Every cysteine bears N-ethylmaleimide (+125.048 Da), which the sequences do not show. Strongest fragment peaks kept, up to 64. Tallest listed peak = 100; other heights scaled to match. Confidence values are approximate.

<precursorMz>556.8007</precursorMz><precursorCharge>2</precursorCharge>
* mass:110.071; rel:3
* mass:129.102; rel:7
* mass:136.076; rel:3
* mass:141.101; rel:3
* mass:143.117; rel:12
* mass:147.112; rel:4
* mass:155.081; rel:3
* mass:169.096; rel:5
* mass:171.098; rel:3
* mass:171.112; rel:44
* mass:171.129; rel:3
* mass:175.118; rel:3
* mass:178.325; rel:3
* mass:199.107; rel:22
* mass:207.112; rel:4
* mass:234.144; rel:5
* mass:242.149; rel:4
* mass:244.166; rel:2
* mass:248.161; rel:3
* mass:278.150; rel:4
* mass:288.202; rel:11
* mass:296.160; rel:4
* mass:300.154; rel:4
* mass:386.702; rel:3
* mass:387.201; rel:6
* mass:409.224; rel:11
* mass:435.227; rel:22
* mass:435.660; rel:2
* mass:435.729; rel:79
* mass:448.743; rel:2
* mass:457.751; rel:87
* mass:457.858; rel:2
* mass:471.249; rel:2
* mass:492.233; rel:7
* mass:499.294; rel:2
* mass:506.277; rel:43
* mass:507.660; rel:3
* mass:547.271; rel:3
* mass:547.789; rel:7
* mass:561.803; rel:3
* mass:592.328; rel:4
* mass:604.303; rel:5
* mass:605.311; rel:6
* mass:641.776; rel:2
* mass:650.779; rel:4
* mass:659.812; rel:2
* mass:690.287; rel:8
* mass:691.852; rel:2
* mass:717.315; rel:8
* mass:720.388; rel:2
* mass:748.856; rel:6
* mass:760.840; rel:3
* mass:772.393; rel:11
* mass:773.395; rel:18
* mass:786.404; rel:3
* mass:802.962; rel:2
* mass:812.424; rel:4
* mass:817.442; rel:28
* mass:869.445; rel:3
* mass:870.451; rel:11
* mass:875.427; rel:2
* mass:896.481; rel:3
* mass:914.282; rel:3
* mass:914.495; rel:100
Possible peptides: {"TPPPQLSGSTK": "99%"}
Mods: none
Monoisotopic mass: 1111.5873 Da
Error: -0.4 ppm
Matched intensity: 56%
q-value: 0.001
Precursor neutral mass: 1111.587 Da
Marked peaks: 147.112 (y1); 248.161 (y2); 592.328 (y6); 720.388 (y7); 817.442 (y8); 409.224 (y8^2+); 914.495 (y9); 457.751 (y9^2+); 506.277 (y10^2+); 199.107 (b2); 296.160 (b3); 129.102 (y1-18); 896.481 (y9-18); 448.743 (y9-18^2+); 278.150 (b3-18); 171.112 (a2); 547.789 (precursor-18^2+); 242.149 (internal QL)

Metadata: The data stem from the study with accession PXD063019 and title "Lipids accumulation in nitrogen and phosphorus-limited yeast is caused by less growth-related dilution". The study's record names Yarrowia lipolytica and Rhodotorula toruloides. Conditions of this sample: strain: IFO0880; material: cells; method: label-free data-dependent acquisition, Orbitrap Fusion Lumos. The digest was prepared with trypsin. Fragmentation technique: HCD.